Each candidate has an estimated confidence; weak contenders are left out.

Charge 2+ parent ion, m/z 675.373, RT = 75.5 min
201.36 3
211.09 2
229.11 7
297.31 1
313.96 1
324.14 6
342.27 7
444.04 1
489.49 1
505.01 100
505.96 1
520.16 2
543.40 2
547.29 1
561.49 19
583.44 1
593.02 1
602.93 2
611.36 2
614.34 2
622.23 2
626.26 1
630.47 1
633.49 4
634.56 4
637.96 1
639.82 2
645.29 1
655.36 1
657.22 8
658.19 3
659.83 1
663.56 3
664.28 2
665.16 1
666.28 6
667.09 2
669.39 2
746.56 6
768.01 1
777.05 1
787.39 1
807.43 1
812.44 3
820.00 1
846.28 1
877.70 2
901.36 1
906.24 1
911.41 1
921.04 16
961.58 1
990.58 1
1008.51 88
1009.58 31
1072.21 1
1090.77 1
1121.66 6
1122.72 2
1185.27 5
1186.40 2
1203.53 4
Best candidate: EVIPDYLM(+15.99)LLK, 99%
Calculated mass: 1348.7312 Da | Intensity explained: 73% | Source protein: Molecular chaperone HtpG (SAMN02745229_01475, A0A1M5YH52) | Location: 346-356 | Precursor neutral mass: 1348.731 Da | Order not shown by the fragments: E1-V2, P4-Y6, M8-L10
Ion assignments: 229.11: b2, 324.14: b3-H2O, 342.27: b3, 505.01: y8^2, 520.16: y4, 561.49: y9^2, 633.49: y5, 666.28: prec-H2O^2, 812.44: b7-H2O, 1008.51: y8, 1009.58: y8 iso1, 1121.66: y9, 1122.72: y9 iso1, 1203.53: b10

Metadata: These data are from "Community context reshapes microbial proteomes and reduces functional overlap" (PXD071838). Protein digestion was performed with trypsin. Fragmentation was carried out by CID. Low-resolution MS/MS; allow 0.5 m/z on fragment masses.